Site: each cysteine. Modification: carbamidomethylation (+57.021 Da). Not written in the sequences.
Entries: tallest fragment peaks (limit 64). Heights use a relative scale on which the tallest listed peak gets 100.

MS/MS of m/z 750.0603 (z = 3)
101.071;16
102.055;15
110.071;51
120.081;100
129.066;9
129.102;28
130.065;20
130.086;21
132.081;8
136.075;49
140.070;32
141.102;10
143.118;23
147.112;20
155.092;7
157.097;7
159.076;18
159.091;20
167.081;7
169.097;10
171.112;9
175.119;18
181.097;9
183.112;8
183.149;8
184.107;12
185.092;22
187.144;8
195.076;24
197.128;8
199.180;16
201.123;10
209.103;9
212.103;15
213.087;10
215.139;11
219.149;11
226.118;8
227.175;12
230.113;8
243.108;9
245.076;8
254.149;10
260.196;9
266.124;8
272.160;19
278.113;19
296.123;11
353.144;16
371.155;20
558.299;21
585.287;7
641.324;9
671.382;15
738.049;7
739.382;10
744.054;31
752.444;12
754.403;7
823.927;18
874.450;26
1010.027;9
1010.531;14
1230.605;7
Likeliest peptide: QTTGLTGLFVDEYAHQNLLK [very likely]
PTMs: none | Chemical formula: C101H158N26O32 | Mass error: +2.5 ppm | Intensity explained: 67% | Neutral mass: 2247.159 Da | Stretches of unproven order: Q1-T2, T3-L5, G7-V10, E12-A14, H15-N17
Labelled peaks:
101.071;16 [a1]
102.055;15 [imm E]
110.071;51 [imm H]
120.081;100 [imm F]
129.066;9 [unknown]
129.102;28 [y1-H2O]
130.065;20 [unknown]
130.086;21 [y1-NH3]
132.081;8 [unknown]
136.075;49 [imm Y]
140.070;32 [unknown]
141.102;10 [unknown]
143.118;23 [GL-CO internal]
147.112;20 [y1]
155.092;7 [unknown]
157.097;7 [unknown]
159.076;18 [TG internal]
159.091;20 [unknown]
167.081;7 [unknown]
169.097;10 [unknown]
171.112;9 [GL internal]
175.119;18 [unknown]
181.097;9 [unknown]
183.112;8 [unknown]
183.149;8 [unknown]
184.107;12 [unknown]
185.092;22 [unknown]
187.144;8 [y3^2]
195.076;24 [unknown]
197.128;8 [LT-H2O internal]
199.180;16 [LL-CO internal]
201.123;10 [unknown]
209.103;9 [AH internal]
212.103;15 [b2-H2O]
213.087;10 [b2-NH3]
215.139;11 [LT internal]
219.149;11 [unknown]
226.118;8 [unknown]
227.175;12 [LL internal]
230.113;8 [b2]
243.108;9 [QN internal]
245.076;8 [DE internal]
254.149;10 [TGL-H2O internal]
260.196;9 [y2]
266.124;8 [HQ internal]
272.160;19 [TGL internal]
278.113;19 [unknown]
296.123;11 [unknown]
353.144;16 [unknown]
371.155;20 [b4-NH3]
558.299;21 [y9^2]
585.287;7 [b6-NH3]
641.324;9 [b7-H2O]
671.382;15 [unknown]
738.049;7 [unknown]
739.382;10 [unknown]
744.054;31 [precursor-H2O^3]
752.444;12 [y6]
754.403;7 [b8-H2O]
823.927;18 [y14^2]
874.450;26 [y15^2]
1010.027;9 [y18^2]
1010.531;14 [y18^2 13C]
1230.605;7 [y10]

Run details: The biological source of the sample is Brugia malayi. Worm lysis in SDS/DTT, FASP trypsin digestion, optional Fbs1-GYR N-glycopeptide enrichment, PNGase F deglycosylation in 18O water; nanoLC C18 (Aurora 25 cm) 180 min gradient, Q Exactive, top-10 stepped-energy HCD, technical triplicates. Conditions of this sample: material: microfilariae; time: microfilariae; treatment: PNGase F deglycosylation in 18O water; extract: total tryptic peptides (no enrichment). The enzyme used for digestion was trypsin. The instrument was Q Exactive, and the fragmentation method was HCD.